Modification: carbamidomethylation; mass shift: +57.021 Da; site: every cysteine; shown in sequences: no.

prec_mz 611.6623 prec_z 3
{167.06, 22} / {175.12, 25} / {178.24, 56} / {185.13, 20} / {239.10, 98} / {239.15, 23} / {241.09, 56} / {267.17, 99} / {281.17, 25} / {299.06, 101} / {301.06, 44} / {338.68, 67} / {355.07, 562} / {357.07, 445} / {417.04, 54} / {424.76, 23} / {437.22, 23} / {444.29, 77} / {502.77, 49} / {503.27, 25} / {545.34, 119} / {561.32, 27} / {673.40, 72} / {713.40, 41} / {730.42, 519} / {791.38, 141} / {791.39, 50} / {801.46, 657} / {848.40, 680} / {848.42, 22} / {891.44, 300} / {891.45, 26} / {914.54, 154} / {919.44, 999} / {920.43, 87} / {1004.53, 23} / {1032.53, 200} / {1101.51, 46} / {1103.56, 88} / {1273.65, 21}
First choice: VRAPHDDGALAGQTGVLR (very strong)
Monoisotopic mass: 1831.9653 Da
Intensity explained: 69%
Bonds covered: 11 of 17
Protein match: Transcription elongation factor SPT5 (LOC113493058, A0A7E5VEG3)
Location: 971-988
Species: Trichoplusia ni
Measured neutral mass: 1831.965 Da
Order not fixed by the main ion series: V1-H5, G15-L17
Explained peaks:
919.44  b9
848.40  b8
801.46  y8
730.42  y7
891.44  a9
1032.53  b10
914.54  y9
791.38  b7
545.34  y5
1103.56  b11
444.29  y4
673.40  y6
338.68  b6++
713.40  y7-NH3
561.32  b5
175.12  y1
281.17  b5++
239.15  b2-NH3
1004.53  a10
185.13  int. AL

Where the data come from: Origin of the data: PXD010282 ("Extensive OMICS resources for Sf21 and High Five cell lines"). Organisms in this study: Spodoptera frugiperda and Trichoplusia ni. Recorded for this sample: strain: High Five; material: cells; extract: tryptic peptides, high pH reversed-phase prefractionated; method: MaxQuant Andromeda peak list, HCD FTMS. The digesting enzyme was trypsin. Where isotope peaks gave a fragment's charge, it was converted to its singly charged m/z.